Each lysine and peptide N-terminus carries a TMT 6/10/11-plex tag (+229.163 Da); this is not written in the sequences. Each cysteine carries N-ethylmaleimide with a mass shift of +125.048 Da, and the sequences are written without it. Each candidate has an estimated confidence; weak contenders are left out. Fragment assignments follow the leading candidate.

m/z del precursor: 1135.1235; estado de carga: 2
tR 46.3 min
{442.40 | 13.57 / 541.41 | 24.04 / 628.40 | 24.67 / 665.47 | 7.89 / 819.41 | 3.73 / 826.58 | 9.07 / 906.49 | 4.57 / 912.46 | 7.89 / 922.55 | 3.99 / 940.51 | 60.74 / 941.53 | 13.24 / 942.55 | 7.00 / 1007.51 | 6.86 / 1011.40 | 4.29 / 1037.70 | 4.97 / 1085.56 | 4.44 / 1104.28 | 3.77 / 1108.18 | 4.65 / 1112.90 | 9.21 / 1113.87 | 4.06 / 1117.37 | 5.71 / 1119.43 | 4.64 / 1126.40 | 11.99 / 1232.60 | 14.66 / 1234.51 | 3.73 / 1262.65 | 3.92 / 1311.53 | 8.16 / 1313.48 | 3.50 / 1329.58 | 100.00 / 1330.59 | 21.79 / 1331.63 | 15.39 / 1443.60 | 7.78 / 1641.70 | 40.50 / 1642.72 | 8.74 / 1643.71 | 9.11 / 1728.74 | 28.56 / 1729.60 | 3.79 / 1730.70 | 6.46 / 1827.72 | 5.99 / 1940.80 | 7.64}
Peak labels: 819.41 -> y4+, 906.49 -> y5+ +S, 1007.51 -> y6+ +T, 1232.60 -> y9+ +PGA, 1329.58 -> y10+ +P, 665.47 -> y10++, 1443.60 -> y11+ +N, 1641.70 -> y13+ +PT, 1728.74 -> y14+ +S, 1827.72 -> y15+ +V, 1940.80 -> y16+ +L, 442.40 -> b2+ +VL, 541.41 -> b3+ +V, 628.40 -> b4+ +S, 826.58 -> b6+ +PT, 940.51 -> b7+ +N, 1037.70 -> b8+ +P, 1262.65 -> b11+ +PGA, 1311.53 -> y10-H2O+, 922.55 -> b7-H2O+, 912.46 -> a7+, 1126.40 -> precursor-H2O++, 941.53 -> b7+ 13C, 1330.59 -> y10+ 13C, 1642.72 -> y13+ 13C, 1729.60 -> y14+ 13C
Candidate peptides: {"VLVSPTNPPGATSSCQK": 0.99}
Modified residues: only the fixed ones
Calculated monoisotopic mass: 2268.2190 Da
Precursor error: +5.9 ppm
Explained intensity: 84%
Backbone bonds with an ion: 10 of 16
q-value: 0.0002
From protein: General vesicular transport factor p115 (Uso1, Q9Z1Z0)
Protein positions: 289-305
Species: Mus musculus
Stretches of unproven order: P5-T6, P9-A11, S14-K17

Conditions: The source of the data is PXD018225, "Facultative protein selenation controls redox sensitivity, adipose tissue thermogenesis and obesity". This one is from Mus musculus. Cleavage enzyme: trypsin. Recorded with CID fragmentation (instrument: LTQ Orbitrap Velos). Low-resolution MS/MS; allow 0.5 m/z on fragment masses.